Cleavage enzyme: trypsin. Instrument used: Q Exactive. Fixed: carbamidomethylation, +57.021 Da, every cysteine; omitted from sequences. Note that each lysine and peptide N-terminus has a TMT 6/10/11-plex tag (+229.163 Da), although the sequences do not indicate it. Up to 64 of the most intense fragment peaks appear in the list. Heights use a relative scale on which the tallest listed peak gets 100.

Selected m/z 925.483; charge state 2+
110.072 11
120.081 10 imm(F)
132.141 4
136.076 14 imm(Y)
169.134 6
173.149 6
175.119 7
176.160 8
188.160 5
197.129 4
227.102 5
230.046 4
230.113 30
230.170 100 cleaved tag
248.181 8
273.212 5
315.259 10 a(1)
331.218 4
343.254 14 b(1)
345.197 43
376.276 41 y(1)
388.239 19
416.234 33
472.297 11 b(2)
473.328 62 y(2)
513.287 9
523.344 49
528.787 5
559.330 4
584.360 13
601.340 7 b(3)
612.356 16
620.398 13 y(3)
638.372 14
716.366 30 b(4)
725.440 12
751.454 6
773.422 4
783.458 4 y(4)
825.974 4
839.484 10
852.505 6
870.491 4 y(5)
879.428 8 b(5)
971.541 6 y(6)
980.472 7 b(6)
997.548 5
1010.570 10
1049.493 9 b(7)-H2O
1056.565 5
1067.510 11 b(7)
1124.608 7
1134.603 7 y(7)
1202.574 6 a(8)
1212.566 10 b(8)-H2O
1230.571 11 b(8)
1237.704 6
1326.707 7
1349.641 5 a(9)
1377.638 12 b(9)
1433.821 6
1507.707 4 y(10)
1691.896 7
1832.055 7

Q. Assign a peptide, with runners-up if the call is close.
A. IEEDYTSYFPK
Estimated probability: 0.99

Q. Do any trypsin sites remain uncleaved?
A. None present.